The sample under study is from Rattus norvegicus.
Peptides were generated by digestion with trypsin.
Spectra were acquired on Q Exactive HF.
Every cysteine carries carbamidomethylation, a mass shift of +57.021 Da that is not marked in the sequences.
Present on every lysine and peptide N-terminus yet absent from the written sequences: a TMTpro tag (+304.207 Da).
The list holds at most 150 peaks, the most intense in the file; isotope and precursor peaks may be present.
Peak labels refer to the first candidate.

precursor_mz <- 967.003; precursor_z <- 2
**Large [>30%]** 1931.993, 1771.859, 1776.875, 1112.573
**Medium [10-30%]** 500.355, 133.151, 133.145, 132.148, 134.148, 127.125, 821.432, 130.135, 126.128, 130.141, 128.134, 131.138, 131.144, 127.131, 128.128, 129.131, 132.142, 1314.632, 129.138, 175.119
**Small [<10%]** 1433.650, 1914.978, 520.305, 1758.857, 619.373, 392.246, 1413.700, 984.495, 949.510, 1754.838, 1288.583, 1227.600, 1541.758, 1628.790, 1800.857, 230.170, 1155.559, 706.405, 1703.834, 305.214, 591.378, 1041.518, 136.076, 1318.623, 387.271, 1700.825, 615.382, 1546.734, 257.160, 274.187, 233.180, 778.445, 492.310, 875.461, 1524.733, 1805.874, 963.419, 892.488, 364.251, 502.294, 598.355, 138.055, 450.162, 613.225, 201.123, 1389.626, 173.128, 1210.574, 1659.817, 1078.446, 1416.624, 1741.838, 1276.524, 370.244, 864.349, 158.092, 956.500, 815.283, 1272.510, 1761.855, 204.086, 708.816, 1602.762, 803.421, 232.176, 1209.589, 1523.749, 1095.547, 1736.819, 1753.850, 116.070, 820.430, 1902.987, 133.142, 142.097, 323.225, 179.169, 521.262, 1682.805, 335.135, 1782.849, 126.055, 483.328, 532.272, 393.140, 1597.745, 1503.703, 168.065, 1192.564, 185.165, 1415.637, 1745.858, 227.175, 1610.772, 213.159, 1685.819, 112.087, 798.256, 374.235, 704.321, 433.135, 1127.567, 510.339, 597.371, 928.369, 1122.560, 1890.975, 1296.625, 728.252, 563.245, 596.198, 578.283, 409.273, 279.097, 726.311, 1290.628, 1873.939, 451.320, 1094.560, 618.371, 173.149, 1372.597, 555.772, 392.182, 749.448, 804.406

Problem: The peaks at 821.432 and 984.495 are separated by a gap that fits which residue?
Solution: Observed difference: 163.063. Matching residue: tyrosine (Y). Residue mass: 163.063.

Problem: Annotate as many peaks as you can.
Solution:
| m/z | ion |
|---|---|
| 1112.573 | y9 |
| 500.355 | y4 |
| 133.151 | reporter ion |
| 133.145 | reporter ion |
| 132.148 | reporter ion |
| 134.148 | reporter ion |
| 127.125 | reporter ion |
| 821.432 | b5 |
| 130.135 | reporter ion |
| 126.128 | reporter ion |
| 130.141 | reporter ion |
| 128.134 | reporter ion |
| 131.138 | reporter ion |
| 131.144 | reporter ion |
| 127.131 | reporter ion |
| 128.128 | reporter ion |
| 129.131 | reporter ion |
| 132.142 | reporter ion |
| 1314.632 | y11 |
| 129.138 | reporter ion |
| 175.119 | y1 |
| 1433.650 | b10 |
| 520.305 | b2 |
| 619.373 | b3 |
| 392.246 | b1 |
| 1413.700 | y12 |
| 984.495 | b6 |
| 949.510 | y8 |
| 1227.600 | y10 |
| 1541.758 | y13 |
| 1155.559 | b8 |
| 706.405 | b4 |
| 305.214 | whole tag |
| 591.378 | a3 |
| 1041.518 | b7 |
| 136.076 | imm Y |
| 1318.623 | b9 |
| 387.271 | y3 |
| 615.382 | y5 |
| 1546.734 | b11 |
| 257.160 | y2-NH3 |
| 274.187 | y2 |
| 778.445 | y6 |
| 492.310 | a2 |
| 875.461 | y7-NH3 |
| 1524.733 | y13-NH3 |
| 892.488 | y7 |
| 364.251 | a1 |
| 502.294 | b2-H2O |
| 598.355 | y5-NH3 |
| 450.162 | internal DYGN |
| 1210.574 | y10-NH3 |
| 1659.817 | b12 |
| 1416.624 | b10-NH3 |
| 370.244 | y3-NH3 |
| 158.092 | y1-NH3 |
| 956.500 | a6 |
| 803.421 | b5-H2O |
| 1209.589 | y10-H2O |
| 1523.749 | y13-H2O |
| 1095.547 | y9-NH3 |
| 133.142 | reporter ion |
| 335.135 | internal YGN |
| 483.328 | y4-NH3 |
| 393.140 | internal NYD |
| 185.165 | internal IV-CO |
| 1415.637 | b10-H2O |
| 227.175 | internal II |
| 213.159 | internal IV |
| 112.087 | imm R-NH3 |
| 1127.567 | a8 |
| 597.371 | y5-H2O |
| 1296.625 | y11-H2O |
| 279.097 | internal DY |
| 1290.628 | a9 |
| 1094.560 | y9-H2O |
| 392.182 | internal YDI |
| 804.406 | b5-NH3 |

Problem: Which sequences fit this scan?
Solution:
1. SQVSDYGNYDIIVR: 99%